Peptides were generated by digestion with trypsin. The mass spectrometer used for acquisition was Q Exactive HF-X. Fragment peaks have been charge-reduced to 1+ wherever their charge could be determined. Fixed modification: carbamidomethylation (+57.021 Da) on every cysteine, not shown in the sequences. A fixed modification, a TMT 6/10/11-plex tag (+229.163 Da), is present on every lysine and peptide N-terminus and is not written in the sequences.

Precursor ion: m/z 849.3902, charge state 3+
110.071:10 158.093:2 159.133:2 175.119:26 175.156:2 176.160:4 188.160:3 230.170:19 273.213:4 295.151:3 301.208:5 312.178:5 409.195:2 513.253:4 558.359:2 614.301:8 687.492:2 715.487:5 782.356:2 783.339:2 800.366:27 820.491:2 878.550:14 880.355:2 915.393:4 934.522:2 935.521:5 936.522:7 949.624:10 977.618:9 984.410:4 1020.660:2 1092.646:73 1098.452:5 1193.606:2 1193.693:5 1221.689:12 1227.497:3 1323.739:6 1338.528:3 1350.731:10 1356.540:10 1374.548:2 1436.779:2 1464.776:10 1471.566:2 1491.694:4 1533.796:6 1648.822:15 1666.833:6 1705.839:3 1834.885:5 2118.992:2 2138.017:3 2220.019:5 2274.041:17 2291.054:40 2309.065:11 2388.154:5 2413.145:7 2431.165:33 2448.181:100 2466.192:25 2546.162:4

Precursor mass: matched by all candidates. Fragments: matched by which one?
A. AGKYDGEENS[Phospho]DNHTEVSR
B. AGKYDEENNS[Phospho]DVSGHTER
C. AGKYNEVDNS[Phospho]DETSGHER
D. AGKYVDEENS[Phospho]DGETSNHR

D, namely AGKYVDEENS[Phospho]DGETSNHR.

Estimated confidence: confident
Matched peaks: b6 = 1092.646, y7 = 800.366, y1 = 175.119, intact tag = 230.170, b11-98 = 1648.822, b4 = 878.550, b7 = 1221.689, b8 = 1350.731, y12-98 = 1356.540, a5 = 949.624, H immonium = 110.071, b9 = 1464.776, b5 = 977.618, y5 = 614.301, b10-98 = 1533.796, b1 = 301.208, y10-98 = 1098.452, y2 = 312.178, b13-98 = 1834.885, b3 = 715.487, a7 = 1193.693, a1 = 273.213, y9-98 = 984.410, precursor = 2546.162, y8 = 915.393, y4 = 513.253, b12-98 = 1705.839, y2-17 = 295.151, y11-98 = 1227.497, a3 = 687.492, a9 = 1436.779, y13-98 = 1471.566, y3-17 = 409.195, y7-17 = 783.339, y1-17 = 158.093, y7-18 = 782.356